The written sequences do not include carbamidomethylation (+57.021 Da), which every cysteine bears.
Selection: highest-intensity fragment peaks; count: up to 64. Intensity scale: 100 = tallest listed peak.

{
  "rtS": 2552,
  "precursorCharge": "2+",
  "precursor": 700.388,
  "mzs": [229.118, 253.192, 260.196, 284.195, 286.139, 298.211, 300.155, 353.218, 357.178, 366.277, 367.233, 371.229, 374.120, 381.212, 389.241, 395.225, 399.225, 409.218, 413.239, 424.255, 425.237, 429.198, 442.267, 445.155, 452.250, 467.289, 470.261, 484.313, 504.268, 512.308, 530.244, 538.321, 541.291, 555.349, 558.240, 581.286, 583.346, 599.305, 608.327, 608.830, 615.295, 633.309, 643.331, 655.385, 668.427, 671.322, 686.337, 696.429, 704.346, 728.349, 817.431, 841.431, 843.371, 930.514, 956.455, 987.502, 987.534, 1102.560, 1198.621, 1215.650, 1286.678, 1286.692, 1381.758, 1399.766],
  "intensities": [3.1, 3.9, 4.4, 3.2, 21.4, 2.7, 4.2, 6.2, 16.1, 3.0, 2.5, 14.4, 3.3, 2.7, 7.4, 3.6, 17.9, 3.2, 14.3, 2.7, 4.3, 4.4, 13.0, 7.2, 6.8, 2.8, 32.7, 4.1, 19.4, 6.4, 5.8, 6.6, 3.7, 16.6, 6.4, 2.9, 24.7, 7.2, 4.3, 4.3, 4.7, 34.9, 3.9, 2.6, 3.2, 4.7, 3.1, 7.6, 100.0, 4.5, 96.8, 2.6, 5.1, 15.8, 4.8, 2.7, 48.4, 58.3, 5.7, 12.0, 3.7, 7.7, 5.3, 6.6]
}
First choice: LALDGLLAEDELK
Confidence in the match: moderate
Could also be: LAIDGLLAEDELK (very low)
Mass alone cannot separate the I and L versions.
Observed mass: 1398.761 Da
Identified fragments under the best match: 229.118 = internal LD, 260.196 = y2, 284.195 = internal GLL, 286.139 = internal LDG, 298.211 = b3, 300.155 = internal ALD, 357.178 = internal ALDG, 371.229 = y3-H2O, 374.120 = internal EDE, 389.241 = y3, 395.225 = b4-H2O, 399.225 = internal LDGL, 409.218 = y7++, 413.239 = b4, 429.198 = internal LAED, 442.267 = a5, 445.155 = internal AEDE, 452.250 = b5-H2O, 470.261 = b5, 504.268 = y4, 555.349 = a6, 583.346 = b6, 608.327 = y11++, 608.830 = y11++ isotope, 615.295 = y5-H2O, 633.309 = y5, 686.337 = y6-H2O, 696.429 = b7, 704.346 = y6, 817.431 = y7, 930.514 = y8, 987.534 = y9, 1102.560 = y10, 1198.621 = y11-NH3, 1215.650 = y11, 1286.678 = y12, 1399.766 = precursor

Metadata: The material is from Caulobacter vibrioides NA1000. Protease: trypsin. Analysis was carried out on timsTOF Pro.